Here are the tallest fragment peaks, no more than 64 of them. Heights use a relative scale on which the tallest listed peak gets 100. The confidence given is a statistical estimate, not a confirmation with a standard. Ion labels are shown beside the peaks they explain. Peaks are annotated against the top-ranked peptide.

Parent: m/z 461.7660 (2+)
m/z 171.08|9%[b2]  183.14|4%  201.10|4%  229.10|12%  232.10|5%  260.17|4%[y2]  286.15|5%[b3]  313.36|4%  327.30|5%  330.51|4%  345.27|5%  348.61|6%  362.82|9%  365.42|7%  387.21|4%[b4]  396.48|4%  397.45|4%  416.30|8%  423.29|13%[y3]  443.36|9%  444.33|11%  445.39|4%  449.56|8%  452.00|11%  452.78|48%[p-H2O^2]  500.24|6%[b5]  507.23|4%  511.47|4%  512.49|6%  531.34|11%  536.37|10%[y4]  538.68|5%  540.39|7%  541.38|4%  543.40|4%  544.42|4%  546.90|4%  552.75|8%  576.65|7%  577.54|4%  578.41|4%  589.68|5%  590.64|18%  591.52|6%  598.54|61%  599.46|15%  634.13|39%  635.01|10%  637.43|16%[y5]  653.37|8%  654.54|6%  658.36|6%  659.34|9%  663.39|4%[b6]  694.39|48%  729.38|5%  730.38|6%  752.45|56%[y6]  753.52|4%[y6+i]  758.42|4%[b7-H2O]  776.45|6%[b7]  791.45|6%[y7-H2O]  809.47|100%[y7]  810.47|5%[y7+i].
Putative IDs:
  IGDTIYLK	near certain, 99%
Modifications: none
Mass error: +0.3 ppm
Share of listed intensity explained: 41%
Bonds covered: 7 of 7
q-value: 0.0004
Precursor neutral mass: 921.517 Da

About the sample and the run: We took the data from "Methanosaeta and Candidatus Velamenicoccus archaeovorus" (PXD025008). Sample conditions: run type: fraction series; organism: Methanosaeta and Candidatus Velamenicoccus archaeovorus (enrichment culture); material: cells; medium: methanogenic medium with limonene as carbon source; fraction: gel slice 10. Proteolysis was carried out with trypsin. The peptide ions were fragmented by CID; the mass spectrometer was LTQ Orbitrap Velos. Fragment tolerance: 0.5 m/z.